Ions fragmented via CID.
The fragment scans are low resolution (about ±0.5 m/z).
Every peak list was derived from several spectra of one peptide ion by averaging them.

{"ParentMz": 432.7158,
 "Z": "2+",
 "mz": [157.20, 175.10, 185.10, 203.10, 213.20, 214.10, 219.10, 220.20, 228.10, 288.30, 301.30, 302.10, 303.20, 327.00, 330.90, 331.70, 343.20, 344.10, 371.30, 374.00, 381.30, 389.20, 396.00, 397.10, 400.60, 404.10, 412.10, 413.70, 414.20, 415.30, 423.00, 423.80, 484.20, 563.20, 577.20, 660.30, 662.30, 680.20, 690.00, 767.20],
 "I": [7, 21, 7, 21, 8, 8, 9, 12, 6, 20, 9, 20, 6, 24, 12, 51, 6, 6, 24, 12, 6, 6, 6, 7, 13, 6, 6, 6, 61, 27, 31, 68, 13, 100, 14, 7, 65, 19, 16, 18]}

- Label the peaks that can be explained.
  563.20 (y4) | 423.80 (precursor-H2O 2+) | 662.30 (y5) | 331.70 (y5 2+) | 203.10 (b2) | 175.10 (y1) | 288.30 (y2) | 302.10 (b3) | 577.20 (b5) | 185.10 (b2-H2O) | 157.20 (y1-H2O) | 389.20 (y6 2+) | 412.10 (b4-H2O)

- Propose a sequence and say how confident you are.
  SDVQM(+15.99)LR
Estimated probability: 99%

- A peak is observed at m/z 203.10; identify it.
  m/z 203.10 is due to b2, that is, the first 2 residues (SD), charge 1+.